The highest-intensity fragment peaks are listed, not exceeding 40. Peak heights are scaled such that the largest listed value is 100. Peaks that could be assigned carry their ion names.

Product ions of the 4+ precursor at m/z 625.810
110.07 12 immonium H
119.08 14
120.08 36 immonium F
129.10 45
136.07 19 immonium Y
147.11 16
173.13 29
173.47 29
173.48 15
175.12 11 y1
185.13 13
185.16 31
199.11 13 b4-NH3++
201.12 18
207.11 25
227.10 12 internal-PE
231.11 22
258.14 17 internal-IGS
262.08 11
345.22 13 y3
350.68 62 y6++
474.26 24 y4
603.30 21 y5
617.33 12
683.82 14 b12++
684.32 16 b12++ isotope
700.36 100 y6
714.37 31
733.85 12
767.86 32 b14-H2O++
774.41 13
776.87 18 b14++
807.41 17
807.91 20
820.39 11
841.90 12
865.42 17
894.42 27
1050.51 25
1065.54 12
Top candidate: KVADYIGSEHHEVSFTPEEGIR (90%)
Mods: none
Chemical formula: C110H166N30O37
Calculated mass: 2499.2030 Da
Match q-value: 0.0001
Observed mass: 2499.211 Da
Order not fixed by the main ion series: K1-E12, V13-S14, F15-T16, G20-I21

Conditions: Material from Labeo rohita was analysed. Conditions of this sample: material: intestine tissue; treatment: vehicle (PBS injection); time: 48 hours post infection. The enzyme used for digestion was trypsin. Fragmentation was carried out by HCD, with Orbitrap Fusion as the instrument.